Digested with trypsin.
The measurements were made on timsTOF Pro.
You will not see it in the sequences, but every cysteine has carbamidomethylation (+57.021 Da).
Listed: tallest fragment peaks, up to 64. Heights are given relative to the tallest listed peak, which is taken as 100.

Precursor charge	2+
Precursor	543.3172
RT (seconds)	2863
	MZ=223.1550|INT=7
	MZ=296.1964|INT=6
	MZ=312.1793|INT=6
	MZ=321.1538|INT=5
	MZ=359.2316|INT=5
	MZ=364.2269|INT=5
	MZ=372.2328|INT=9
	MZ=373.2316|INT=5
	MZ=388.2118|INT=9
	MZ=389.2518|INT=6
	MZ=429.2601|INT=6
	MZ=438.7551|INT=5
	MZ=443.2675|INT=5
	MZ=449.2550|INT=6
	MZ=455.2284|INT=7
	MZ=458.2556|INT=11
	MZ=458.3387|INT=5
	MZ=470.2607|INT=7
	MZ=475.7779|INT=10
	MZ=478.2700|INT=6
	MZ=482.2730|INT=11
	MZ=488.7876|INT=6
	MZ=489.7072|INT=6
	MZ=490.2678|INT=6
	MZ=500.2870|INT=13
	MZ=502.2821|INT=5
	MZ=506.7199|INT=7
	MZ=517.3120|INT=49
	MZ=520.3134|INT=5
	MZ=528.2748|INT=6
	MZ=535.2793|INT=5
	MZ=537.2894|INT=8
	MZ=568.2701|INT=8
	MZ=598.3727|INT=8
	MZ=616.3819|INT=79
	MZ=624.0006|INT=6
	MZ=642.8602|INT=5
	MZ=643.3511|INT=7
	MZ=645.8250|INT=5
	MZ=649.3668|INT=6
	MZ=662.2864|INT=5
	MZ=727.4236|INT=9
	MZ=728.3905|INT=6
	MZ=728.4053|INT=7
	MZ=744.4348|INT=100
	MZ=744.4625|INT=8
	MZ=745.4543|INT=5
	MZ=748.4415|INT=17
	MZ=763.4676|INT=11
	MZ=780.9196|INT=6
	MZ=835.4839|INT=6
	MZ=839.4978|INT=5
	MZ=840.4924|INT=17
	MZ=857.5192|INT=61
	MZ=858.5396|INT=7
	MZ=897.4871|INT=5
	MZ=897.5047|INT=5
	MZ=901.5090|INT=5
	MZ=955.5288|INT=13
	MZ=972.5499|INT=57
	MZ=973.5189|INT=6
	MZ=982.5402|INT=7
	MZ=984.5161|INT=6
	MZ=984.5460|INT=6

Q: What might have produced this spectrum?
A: LDLQVQTLR (almost certain, 99%)

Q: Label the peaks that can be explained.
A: {"y3": 389.2518, "y4": 517.3120, "y5": 616.3819, "y6": 744.4348, "y7": 857.5192, "y7++": 429.2601, "y8": 972.5499, "b4": 470.2607, "y4-NH3": 500.2870, "y5-H2O": 598.3727, "y6-NH3": 727.4236, "y7-H2O": 839.4978, "y7-NH3": 840.4924, "y8-NH3": 955.5288, "y8-NH3++": 478.2700}

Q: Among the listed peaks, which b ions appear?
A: b4.

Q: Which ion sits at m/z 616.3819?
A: Ion y5 is the peak at m/z 616.3819: the last 5 residues (VQTLR), charge 1+.

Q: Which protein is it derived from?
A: Uncharacterized protein (EDS130_LOCUS31419, A0A815EKZ8, Adineta ricciae), residues 571 to 579; number of other genes with the same peptide: 10.

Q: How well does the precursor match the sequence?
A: Calc. m/z 543.3193, error -3.9 ppm.